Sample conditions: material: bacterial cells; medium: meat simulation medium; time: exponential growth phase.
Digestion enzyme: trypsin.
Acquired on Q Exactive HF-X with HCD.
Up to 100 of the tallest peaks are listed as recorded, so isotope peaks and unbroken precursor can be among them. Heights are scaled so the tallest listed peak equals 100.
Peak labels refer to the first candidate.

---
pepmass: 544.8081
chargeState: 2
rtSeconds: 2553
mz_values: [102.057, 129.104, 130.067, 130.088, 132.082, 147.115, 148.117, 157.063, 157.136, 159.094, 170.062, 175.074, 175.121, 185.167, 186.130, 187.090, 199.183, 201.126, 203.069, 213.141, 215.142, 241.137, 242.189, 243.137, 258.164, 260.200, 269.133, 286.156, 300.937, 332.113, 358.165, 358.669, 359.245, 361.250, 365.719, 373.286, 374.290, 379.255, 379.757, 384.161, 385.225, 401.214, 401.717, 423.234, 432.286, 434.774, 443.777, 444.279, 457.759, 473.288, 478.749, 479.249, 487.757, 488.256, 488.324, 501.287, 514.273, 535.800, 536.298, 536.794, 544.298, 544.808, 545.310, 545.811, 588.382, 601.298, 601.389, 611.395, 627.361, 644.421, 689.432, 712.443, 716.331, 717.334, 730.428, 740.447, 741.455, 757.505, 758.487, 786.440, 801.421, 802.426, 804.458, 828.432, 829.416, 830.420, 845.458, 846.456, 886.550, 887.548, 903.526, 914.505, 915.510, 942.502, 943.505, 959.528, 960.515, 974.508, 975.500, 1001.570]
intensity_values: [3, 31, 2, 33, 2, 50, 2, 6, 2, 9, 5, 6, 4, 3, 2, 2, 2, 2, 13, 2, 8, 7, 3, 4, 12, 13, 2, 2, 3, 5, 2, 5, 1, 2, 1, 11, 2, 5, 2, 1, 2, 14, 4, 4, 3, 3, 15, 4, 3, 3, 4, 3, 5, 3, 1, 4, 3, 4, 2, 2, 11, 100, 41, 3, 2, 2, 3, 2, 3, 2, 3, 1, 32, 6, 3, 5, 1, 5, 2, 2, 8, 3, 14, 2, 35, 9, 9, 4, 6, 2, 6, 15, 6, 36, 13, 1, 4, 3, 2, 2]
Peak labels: 147.115 (y1 +K), 260.200 (y2 +L), 373.286 (y3 +L), 644.421 (y5 +RD), 757.505 (y6 +I), 379.255 (y6²⁺), 886.550 (y7 +E), 443.777 (y7²⁺), 1001.570 (y8 +D), 501.287 (y8²⁺), 203.069 (b2 +SD), 332.113 (b3 +E), 601.298 (b5 +IR), 716.331 (b6 +D), 358.669 (b6²⁺), 829.416 (b7 +L), 942.502 (b8 +L), 129.104 (y1-H2O), 130.088 (y1-NH3), 242.189 (y2-H2O), 434.774 (y7-H2O²⁺), 175.074 (a2), 801.421 (a7), 914.505 (a8), 535.800 (p-H2O²⁺), 544.808 (p²⁺), 215.142 (int(EI-CO)), 243.137 (int(EI)), 358.165 (int(DEI)), 385.225 (int(IRD)), 102.057 (Imm-E), 148.117 (y1 iso1), 374.290 (y3 iso1), 379.757 (y6²⁺ iso1), 444.279 (y7²⁺ iso1), 536.298 (p-H2O²⁺ iso1), 536.794 (p-H2O²⁺ iso2), 545.310 (p²⁺ iso1), 545.811 (p²⁺ iso2), 717.334 (b6 iso1), 802.426 (a7 iso1), 887.548 (y7 iso1), 915.510 (a8 iso1)
Assignment: SDEIRDLLK
ID confidence: near certain
Next best: -
Modifications: none; Molecular formula: C46H81N13O17; Calculated mass: 1087.5873 Da; Error: +13.1 ppm; Bonds covered: 8 of 8; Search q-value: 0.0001; Precursor neutral mass: 1087.602 Da
Apparently also in the isolation window: WVDTGVATLK [z=2] - 361.250 (y3), 432.286 (y4), 588.382 (y6), 689.432 (y7), 804.458 (y8), 830.420 (b8), 903.526 (y9), 943.505 (b9)